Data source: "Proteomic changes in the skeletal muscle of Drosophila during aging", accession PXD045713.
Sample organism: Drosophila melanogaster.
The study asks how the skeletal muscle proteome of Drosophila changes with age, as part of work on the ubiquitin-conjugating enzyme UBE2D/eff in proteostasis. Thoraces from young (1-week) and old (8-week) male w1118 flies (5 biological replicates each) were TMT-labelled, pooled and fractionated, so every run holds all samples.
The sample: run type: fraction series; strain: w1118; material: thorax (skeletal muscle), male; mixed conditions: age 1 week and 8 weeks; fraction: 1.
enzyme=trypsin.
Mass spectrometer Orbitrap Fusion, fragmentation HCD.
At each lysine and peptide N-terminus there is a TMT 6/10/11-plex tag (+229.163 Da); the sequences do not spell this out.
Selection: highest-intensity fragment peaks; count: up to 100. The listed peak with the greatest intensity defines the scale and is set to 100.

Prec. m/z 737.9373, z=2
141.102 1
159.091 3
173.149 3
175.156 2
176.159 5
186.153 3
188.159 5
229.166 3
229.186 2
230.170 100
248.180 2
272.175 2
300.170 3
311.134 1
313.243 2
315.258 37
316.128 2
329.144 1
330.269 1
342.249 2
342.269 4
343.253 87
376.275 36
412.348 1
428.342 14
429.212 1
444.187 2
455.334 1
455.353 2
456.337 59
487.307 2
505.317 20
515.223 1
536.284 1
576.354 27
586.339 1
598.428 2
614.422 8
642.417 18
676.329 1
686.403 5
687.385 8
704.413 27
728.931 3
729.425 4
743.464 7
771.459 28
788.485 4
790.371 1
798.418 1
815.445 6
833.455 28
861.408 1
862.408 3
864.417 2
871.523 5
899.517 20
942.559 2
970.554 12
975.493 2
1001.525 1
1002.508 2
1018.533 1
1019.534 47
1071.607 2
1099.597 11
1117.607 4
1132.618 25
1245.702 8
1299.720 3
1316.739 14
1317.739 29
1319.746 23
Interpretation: LIWEQAEK - 99%
Modified residues: only the fixed ones
Calculated monoisotopic mass: 1473.8597 Da
Mass error: +0.2 ppm
Matched intensity: 83%
Bond coverage: 7 of 7
From protein: GH08048p (Dmel\CG1774, Q9V9W4)
Organism: Drosophila melanogaster
Neutral mass: 1473.860 Da
Assigned peaks: 159.091 imm(W), 230.170 intact tag, 272.175 int(IW-CO), 300.170 int(IW), 311.134 int(EQA-H2O), 315.258 a(1), 316.128 int(WE), 329.144 int(EQA), 343.253 b(1), 376.275 y(1), 428.342 a(2), 429.212 int(IWE), 444.187 int(WEQ), 456.337 b(2), 487.307 y(2)-H2O, 505.317 y(2), 515.223 int(WEQA), 576.354 y(3), 614.422 a(3), 642.417 b(3), 686.403 y(4)-H2O, 687.385 y(4)-NH3, 704.413 y(4), 728.931 precursor-H2O++, 729.425 precursor-NH3++, 743.464 a(4), 771.459 b(4), 815.445 y(5)-H2O, 833.455 y(5), 871.523 a(5), 899.517 b(5), 942.559 a(6), 970.554 b(6), 1001.525 y(6)-H2O, 1002.508 y(6)-NH3, 1019.534 y(6), 1071.607 a(7), 1099.597 b(7), 1132.618 y(7)